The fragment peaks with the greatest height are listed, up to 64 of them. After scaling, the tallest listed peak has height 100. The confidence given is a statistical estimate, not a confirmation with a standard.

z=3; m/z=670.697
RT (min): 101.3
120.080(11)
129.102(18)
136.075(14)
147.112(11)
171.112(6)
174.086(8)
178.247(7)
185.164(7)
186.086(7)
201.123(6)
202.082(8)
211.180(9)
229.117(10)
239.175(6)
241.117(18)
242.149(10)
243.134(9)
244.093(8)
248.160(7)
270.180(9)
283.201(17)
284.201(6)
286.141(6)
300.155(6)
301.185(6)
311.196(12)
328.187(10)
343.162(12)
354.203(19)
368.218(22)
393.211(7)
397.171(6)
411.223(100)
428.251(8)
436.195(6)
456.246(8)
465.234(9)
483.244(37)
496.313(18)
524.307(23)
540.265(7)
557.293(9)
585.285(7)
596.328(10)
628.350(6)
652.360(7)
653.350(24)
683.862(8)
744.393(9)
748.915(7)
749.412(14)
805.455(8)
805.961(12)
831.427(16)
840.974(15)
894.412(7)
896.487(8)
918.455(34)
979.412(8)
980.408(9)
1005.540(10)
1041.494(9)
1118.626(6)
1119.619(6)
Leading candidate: NSQAILQHLNQFDQILK
Posterior probability: 0.90
Explained intensity: 17%; Bonds covered: 8 of 16; Observed mass: 2009.069 Da
Annotation: 129.102 = y1-H2O+ | 840.974 = y14++ | 805.961 = y13++ isotope | 147.112 = y1+ | 120.080 = imm(F) | 1005.540 = b9+ | 805.455 = y13++ | 174.086 = a2+ | 896.487 = y15-NH3++ | 202.082 = b2+ | 683.862 = y11-NH3++ | 748.915 = y12++ | 1118.626 = y9+ | 628.350 = y10++

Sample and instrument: Yeast (Saccharomyces cerevisiae) strains expressing HA-tagged Tom40 or a Tom40-18 variant were compared with a pdr5-deletion strain carrying the empty p426-ADH vector, four replicates each. The design likely probes proteins associated with the mitochondrial outer membrane translocase Tom40. The sample: organism: Saccharomyces cerevisiae. Proteins were digested with trypsin. The spectra were recorded with HCD fragmentation.